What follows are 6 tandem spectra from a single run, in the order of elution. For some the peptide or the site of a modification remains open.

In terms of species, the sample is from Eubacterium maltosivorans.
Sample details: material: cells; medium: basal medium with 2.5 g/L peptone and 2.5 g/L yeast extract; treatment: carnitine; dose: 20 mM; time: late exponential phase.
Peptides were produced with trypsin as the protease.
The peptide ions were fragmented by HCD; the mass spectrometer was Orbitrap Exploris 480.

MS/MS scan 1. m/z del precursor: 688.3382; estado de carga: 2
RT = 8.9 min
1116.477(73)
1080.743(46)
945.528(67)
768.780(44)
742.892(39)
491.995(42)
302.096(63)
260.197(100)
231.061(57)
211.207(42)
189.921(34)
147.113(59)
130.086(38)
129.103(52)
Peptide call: DDAEGSKAAAAELK
Match probability: 90%
Not ruled out: none close
Ions assigned:
147.113	y1 +K
260.197	y2 +L
945.528	y10
231.061	b2 +DD
302.096	b3 +A
1116.477	b12
129.103	y1-H2O
130.086	y1-NH3

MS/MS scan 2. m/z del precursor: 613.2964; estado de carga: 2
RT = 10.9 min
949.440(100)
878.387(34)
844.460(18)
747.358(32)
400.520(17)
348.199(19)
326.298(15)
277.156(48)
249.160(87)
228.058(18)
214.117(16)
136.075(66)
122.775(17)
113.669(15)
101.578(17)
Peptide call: YLAMDEAERK
Match probability: 90%
Not ruled out: none close
Ions assigned:
747.358	y6
878.387	y7 +M
949.440	y8 +A
277.156	b2 +YL
249.160	a2
136.075	imm. Y

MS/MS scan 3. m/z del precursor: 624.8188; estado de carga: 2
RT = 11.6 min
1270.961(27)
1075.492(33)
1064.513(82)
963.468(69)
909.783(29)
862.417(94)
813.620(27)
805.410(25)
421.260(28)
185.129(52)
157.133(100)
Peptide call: ALTTGEEASIEK
Match probability: 90%
Not ruled out: none close
Ions assigned:
862.417	y8
963.468	y9 +T
1064.513	y10 +T
185.129	b2 +AL
157.133	a2

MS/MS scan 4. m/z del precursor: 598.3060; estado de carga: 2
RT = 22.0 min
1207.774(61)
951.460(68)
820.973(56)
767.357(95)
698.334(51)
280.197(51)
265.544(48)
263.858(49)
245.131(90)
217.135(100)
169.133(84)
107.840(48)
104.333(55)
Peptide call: LMALGEDGVYK
Match probability: 60%
Not ruled out: something unlisted (confidence 40%)
Ions assigned:
767.357	y7
951.460	y9 +AL
245.131	b2 +LM
217.135	a2

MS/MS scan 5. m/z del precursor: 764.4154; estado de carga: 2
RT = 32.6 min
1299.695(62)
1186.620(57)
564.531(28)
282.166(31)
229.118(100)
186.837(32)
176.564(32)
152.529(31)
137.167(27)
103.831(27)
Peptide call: VELGDAEIQEIIAK
Match probability: 60%
Not ruled out: something unlisted (confidence 40%)
Ions assigned:
1186.620	y11
1299.695	y12 +L
229.118	b2 +VE

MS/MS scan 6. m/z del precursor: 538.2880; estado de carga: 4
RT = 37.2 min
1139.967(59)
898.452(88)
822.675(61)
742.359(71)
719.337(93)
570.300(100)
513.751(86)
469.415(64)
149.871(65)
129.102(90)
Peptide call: GVLREDLDLILGHPMAGSEK
Match probability: 60%
Not ruled out: something unlisted (confidence 40%)
Ions assigned:
719.337	y7
513.751	y10++ +LGH
570.300	y11++ +I
898.452	b8
129.102	a2